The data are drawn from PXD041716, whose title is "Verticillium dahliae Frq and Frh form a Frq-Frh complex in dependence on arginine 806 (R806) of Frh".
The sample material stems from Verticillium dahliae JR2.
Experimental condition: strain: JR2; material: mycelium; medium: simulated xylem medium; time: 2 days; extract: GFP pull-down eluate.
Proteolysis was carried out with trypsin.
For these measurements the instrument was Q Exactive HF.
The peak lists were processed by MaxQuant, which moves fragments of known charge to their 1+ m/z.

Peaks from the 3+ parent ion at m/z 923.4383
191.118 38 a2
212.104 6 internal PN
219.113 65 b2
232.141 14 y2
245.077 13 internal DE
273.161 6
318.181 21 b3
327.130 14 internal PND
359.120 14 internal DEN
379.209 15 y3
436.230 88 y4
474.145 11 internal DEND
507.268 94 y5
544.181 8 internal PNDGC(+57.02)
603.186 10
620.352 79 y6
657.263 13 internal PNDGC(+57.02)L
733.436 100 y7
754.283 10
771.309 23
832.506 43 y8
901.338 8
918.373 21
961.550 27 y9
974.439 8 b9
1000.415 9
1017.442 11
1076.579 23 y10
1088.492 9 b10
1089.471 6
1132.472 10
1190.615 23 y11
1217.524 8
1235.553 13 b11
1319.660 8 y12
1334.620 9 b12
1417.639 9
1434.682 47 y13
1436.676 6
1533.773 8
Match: AFVPNDGC(+57.02)LNFVDENDEVLLAGFGR 99%
Modifications: carbamidomethylation on C8
Molecular formula: C122H182N32O40S
Intensity explained: 85%
Cleavages seen: 17 of 24
Order not fixed by the main ion series: A1-F2, P4-L9, G24-R25